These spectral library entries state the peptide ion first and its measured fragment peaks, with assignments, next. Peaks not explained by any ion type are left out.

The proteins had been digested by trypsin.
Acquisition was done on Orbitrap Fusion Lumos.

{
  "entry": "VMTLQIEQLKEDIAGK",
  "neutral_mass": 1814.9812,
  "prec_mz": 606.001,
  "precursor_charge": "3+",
  "peaks": [[186.124, 7, "y(2)-H2O"], [187.144, 36, "internal-TL-CO"], [197.128, 9, "internal-TL-H2O"], [203.122, 73, "a(2)"], [204.134, 27, "y(2)"], [215.140, 17, "internal-TL"], [231.116, 24, "b(2)"], [233.096, 6, "internal-MT"], [242.150, 16, "internal-LQ"], [275.171, 24, "y(3)"], [314.152, 8, "b(3)-H2O"], [332.163, 10, "b(3)"], [343.198, 21, "internal-TLQ"], [371.192, 12, "internal-QIE"], [388.255, 16, "y(4)"], [503.279, 7, "y(5)"], [557.292, 11, "y(10)-NH3++"], [600.325, 6, "p-NH3+++"], [614.309, 8, "y(6)-H2O"], [632.322, 25, "y(6)"], [677.371, 25, "y(12)-H2O++"], [686.362, 23, "y(12)++"], [742.915, 16, "y(13)++"], [743.405, 11, "y(7)-NH3"], [760.415, 27, "y(7)"], [849.958, 6, "y(15)-H2O++"], [873.482, 35, "y(8)"], [1001.545, 14, "y(9)"], [1112.579, 13, "y(10)-H2O"], [1130.592, 86, "y(10)"], [1243.671, 85, "y(11)"], [1354.707, 100, "y(12)-NH3"], [1371.732, 13, "y(12)"], [1585.866, 55, "y(14)"], [1595.837, 14, "b(14)-NH3"], [1716.923, 12, "y(15)"]]
}
Assignment confidence: 99%

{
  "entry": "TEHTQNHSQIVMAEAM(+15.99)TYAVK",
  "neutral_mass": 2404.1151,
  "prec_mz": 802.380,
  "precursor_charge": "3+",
  "peaks": [[203.102, 10, "a(2)"], [216.098, 7, "internal-SQ"], [219.079, 4, "internal-AM(+15.99)"], [231.097, 5, "b(2)"], [235.107, 4, "b(4)++"], [246.181, 9, "y(2)"], [265.117, 4, "internal-TY"], [272.123, 5, "internal-AEA"], [317.218, 9, "y(3)"], [335.143, 4, "internal-HSQ-H2O"], [350.146, 7, "b(3)-H2O"], [353.157, 8, "internal-HSQ"], [368.156, 15, "b(3)"], [467.197, 4, "internal-QNHS"], [480.281, 16, "y(4)"], [481.214, 11, "internal-HTQN"], [557.255, 4, "y(10)-NH3++"], [579.252, 4, "b(5)-H2O"], [581.327, 12, "y(5)"], [597.271, 4, "b(5)"], [664.364, 5, "y(6)-CH4SO"], [693.288, 4, "b(6)-H2O"], [711.302, 10, "b(6)"], [735.403, 10, "y(7)-CH4SO"], [781.383, 4, "y(7)-H2O"], [830.354, 4, "b(7)-H2O"], [839.375, 4, "b(15)++"], [848.361, 33, "b(7)"], [864.438, 8, "y(8)-CH4SO"], [917.382, 37, "b(8)-H2O"], [928.445, 7, "y(8)"], [935.396, 33, "b(8)"], [999.475, 13, "y(9)"], [1035.459, 23, "a(9)"], [1045.461, 89, "b(9)-H2O"], [1046.445, 6, "b(9)-NH3"], [1063.454, 100, "b(9)"], [1066.519, 26, "y(10)-CH4SO"], [1130.519, 20, "y(10)"], [1148.541, 29, "a(10)"], [1158.526, 15, "b(10)-H2O"], [1176.527, 67, "b(10)"], [1229.566, 6, "y(11)"], [1258.587, 11, "b(11)-NH3"], [1275.594, 35, "b(11)"], [1278.664, 4, "y(12)-CH4SO"], [1406.630, 9, "b(12)"], [1477.668, 12, "b(13)"], [1606.710, 7, "b(14)"]]
}
Assignment confidence: 98%

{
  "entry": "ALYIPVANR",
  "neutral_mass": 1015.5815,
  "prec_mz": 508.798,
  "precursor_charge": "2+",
  "peaks": [[136.076, 34, "Y immonium"], [157.134, 12, "a(2)"], [175.119, 9, "y(1)"], [185.129, 13, "b(2)"], [268.167, 4, "internal-PVA"], [272.136, 2, "y(2)-NH3"], [348.192, 15, "b(3)"], [360.199, 3, "y(3)"], [459.267, 3, "y(4)"], [539.294, 7, "y(5)-NH3"], [556.321, 100, "y(5)"], [669.404, 13, "y(6)"], [832.467, 23, "y(7)"]]
}
Assignment confidence: 95%